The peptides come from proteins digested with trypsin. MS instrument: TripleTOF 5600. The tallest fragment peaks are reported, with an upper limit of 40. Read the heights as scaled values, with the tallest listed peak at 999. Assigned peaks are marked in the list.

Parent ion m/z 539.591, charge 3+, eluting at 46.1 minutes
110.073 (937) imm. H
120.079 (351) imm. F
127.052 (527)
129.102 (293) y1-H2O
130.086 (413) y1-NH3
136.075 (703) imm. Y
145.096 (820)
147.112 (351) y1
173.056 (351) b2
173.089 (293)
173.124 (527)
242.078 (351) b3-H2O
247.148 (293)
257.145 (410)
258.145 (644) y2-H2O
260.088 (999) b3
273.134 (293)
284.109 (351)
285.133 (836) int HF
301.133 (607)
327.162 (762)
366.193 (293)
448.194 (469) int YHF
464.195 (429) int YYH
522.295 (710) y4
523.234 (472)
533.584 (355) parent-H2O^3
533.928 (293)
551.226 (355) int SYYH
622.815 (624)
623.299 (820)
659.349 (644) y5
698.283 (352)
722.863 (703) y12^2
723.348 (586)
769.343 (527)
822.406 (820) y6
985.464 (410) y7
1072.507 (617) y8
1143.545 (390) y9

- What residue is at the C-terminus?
  Residue: lysine (K).

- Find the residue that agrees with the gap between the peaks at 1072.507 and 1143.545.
  The residue mass of alanine (A) is 71.037, which matches the gap of 71.038.

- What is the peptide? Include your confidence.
  GDSLTASYYHFVEK
Conf.: high, 99%